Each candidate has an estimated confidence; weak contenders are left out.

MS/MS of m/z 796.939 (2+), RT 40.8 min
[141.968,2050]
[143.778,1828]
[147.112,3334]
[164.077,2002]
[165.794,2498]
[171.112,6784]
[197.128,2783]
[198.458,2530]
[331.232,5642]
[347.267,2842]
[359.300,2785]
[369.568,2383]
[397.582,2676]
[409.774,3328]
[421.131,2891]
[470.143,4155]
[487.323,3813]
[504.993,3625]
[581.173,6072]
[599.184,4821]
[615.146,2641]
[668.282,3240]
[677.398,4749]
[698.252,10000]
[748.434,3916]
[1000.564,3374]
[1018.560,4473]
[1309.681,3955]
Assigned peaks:
147.112	y1
171.112	b2
331.232	y3
487.323	y5
677.398	y6
748.434	y7
1018.560	y10
1309.681	y13
Call: VAISGFGNVAW[+3.9949]GVALK
Match probability: 0.90
Other possibilities: none close
Mods: oxidation to kynurenine on W11
Formula: C74H117N19O20
Calculated monoisotopic mass: 1591.8722 Da
Intensity explained: 35%
Backbone bonds with an ion: 8 of 15
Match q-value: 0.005
From protein: Glutamate dehydrogenase (Fjoh_0708, A5FM33)
Position in protein: 233-248
Neutral mass: 1591.863 Da
Order not shown by the fragments: V1-A2, S4-F6, G7-V9, G12-V13, A14-L15

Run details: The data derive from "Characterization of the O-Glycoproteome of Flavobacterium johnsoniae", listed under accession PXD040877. Organism(s): Flavobacterium johnsoniae UW101. Conditions of this sample: strain: UW101; material: soluble fraction; extract: SDS-PAGE gel bands, trypsin digest. enzyme=trypsin. Source instrument: Orbitrap Fusion Lumos.